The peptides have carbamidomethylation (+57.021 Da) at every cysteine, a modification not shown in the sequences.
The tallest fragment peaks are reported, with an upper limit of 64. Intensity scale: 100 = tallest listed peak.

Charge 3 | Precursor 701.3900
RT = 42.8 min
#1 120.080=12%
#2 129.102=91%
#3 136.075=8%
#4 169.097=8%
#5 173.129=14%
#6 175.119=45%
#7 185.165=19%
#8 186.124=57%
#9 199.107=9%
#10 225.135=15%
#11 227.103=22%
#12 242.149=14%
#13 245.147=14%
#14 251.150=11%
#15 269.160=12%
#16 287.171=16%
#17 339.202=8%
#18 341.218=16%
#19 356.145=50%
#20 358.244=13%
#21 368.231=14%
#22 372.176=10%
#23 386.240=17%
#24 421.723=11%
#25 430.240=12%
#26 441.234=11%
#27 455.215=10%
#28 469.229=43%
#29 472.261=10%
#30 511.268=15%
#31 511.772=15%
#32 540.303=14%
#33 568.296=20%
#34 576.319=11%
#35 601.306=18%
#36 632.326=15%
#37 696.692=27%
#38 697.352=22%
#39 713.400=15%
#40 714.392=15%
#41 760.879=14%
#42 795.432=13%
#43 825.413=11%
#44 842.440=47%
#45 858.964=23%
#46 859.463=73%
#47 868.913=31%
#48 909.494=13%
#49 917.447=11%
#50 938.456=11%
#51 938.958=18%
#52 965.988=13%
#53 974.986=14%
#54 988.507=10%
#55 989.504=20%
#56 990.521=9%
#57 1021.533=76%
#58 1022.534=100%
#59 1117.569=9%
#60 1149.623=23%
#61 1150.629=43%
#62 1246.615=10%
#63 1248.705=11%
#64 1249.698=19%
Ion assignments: 1021.533 -> y8, 186.124 -> b2, 356.145 -> int(PEE), 175.119 -> y1, 469.229 -> int(PEEL), 1149.623 -> y9, 858.964 -> y14²⁺, 568.296 -> int(PEELV), 386.240 -> b4, 287.171 -> b3, 511.772 -> y8²⁺ isotope, 511.268 -> y8²⁺, 242.149 -> b5²⁺, 368.231 -> b4-H2O, 358.244 -> a4, 795.432 -> y6, 269.160 -> b3-H2O, 1248.705 -> y10, 455.215 -> int(VPEE), 372.176 -> int(EEL), 169.097 -> b2-NH3, 136.075 -> imm Y
Candidate sequences:
1. GKTVPEELVKPEELSKYR (confident, 99%)
Mods: none; Chemical formula: C94H156N24O30; Cleavages seen: 9 of 17
Likely co-fragmented peptide: IVRSEQEFQEQLESARR (3+), giving 842.440 -> b7, 989.504 -> b8, 1117.569 -> b9, 1246.615 -> b10

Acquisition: The biological material was derived from Homo sapiens. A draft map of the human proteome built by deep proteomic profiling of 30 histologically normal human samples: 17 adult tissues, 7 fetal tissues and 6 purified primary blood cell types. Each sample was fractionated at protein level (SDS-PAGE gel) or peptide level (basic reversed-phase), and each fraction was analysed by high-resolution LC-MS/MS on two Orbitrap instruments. The sample: clinical group: histologically normal; time: fetal; material: ovary; extract: basic reversed-phase peptide fractionation; method: basic reversed-phase fractionation, LTQ Orbitrap Elite; fraction: 05. Proteins were proteolysed with trypsin. Fragmentation | HCD.